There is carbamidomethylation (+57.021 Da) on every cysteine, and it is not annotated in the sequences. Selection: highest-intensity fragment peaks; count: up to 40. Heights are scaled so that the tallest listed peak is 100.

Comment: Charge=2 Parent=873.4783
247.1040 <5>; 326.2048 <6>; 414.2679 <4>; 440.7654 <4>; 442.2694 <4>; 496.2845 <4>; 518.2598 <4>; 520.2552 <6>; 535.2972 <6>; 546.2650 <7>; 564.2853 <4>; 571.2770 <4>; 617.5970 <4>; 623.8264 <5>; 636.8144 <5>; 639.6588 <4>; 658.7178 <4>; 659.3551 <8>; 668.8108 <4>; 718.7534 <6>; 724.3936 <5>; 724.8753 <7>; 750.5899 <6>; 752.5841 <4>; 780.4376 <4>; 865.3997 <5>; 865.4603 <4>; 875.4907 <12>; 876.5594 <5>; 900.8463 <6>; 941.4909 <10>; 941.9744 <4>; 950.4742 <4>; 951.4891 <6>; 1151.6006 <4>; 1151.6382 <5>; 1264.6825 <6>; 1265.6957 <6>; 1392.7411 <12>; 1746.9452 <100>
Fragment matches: 326.2048 is y(3)-NH3+ | 414.2679 is y(4)+ | 535.2972 is y(10)++ | 546.2650 is b(4)-H2O+ | 564.2853 is b(4)+ | 659.3551 is b(5)-H2O+ | 780.4376 is y(14)++ | 941.4909 is y(9)+ | 1265.6957 is y(12)-H2O+
ID: WLYTIKPDDISAPVK (85%)
Calculated monoisotopic mass: 1744.9400 Da | Mass error: +1.2 ppm | Intensity explained: 17% | Bond coverage: 5 of 14 | Protein match: TonB-dependent receptor (CCNA_02910, A0A0H3CBS1) | Location: 841-855 | Observed mass: 1744.942 Da | Termini: one end was not made by the enzyme | Residues whose order the peaks leave open: L2-T4, P7-S11, A12-K15

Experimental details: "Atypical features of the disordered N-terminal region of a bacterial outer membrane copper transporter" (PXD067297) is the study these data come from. The analysed material came from Caulobacter vibrioides NA1000. Sample conditions: strain: NA1000; medium: PYE. Proteins were digested with trypsin. Source instrument: timsTOF Pro.